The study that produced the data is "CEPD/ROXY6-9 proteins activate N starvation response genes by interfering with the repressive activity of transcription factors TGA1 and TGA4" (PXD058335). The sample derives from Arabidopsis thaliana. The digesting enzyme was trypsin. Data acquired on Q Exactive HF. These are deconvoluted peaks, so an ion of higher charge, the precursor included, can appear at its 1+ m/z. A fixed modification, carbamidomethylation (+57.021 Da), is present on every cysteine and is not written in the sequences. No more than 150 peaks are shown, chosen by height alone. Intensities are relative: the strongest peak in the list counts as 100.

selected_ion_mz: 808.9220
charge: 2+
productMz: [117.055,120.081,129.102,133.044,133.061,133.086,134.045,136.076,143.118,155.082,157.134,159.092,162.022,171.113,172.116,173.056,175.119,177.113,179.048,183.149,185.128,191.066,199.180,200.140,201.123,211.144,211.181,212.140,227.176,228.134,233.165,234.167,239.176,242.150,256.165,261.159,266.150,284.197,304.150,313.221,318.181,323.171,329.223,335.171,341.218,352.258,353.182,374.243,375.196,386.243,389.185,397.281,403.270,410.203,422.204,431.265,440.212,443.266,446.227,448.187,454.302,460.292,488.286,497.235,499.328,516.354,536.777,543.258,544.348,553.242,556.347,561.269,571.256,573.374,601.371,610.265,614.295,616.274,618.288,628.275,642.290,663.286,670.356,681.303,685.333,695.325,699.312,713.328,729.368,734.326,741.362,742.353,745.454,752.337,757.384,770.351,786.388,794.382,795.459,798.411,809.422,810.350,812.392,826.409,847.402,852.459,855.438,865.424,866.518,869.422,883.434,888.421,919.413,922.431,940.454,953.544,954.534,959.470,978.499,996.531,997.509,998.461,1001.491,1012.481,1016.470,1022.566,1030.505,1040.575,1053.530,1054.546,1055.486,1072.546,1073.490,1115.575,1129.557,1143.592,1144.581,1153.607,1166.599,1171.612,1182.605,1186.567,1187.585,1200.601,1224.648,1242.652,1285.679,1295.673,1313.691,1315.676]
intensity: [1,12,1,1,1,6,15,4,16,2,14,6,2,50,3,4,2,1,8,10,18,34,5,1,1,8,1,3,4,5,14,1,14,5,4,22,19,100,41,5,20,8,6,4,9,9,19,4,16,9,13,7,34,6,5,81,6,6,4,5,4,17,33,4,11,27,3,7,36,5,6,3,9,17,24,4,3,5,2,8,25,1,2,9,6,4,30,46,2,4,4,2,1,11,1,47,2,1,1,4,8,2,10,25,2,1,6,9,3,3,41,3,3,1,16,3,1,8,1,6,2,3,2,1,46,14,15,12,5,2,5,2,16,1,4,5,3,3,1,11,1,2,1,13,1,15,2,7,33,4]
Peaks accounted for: 134.045 is y1; 191.066 is y2; 304.150 is y3; 446.227 is y5; 919.413 is y10; 1016.470 is y11; 1073.490 is y12; 1186.567 is y13; 171.113 is b2; 284.197 is b3; 431.265 is b4; 544.348 is b5; 601.371 is b6; 866.518 is b9; 953.544 is b10; 1040.575 is b11; 1171.612 is b12; 1242.652 is b13; 1313.691 is b14; 173.056 is y2-H2O; 998.461 is y11-H2O; 1055.486 is y12-H2O; 1022.566 is b11-H2O; 1153.607 is b12-H2O; 1224.648 is b13-H2O; 1295.673 is b14-H2O; 143.118 is a2; 403.270 is a4; 516.354 is a5; 573.374 is a6; 242.150 is int(ALG); 256.165 is int(AAL); 266.150 is int(PPA); 318.181 is int(FLG); 323.171 is int(GPPA); 353.182 is int(PPAS); 374.243 is int(IIF); 440.212 is int(PPASS); 571.256 is int(PPASSM); 120.081 is imm. F; 172.116 is b2 13C
Top hit: GIIFLGPPASSMAALGD
Match confidence: near certain
Not ruled out: -
Molecular formula: C73H117N17O22S
Share of listed intensity explained: 49%
Cleavage: one end was not made by the enzyme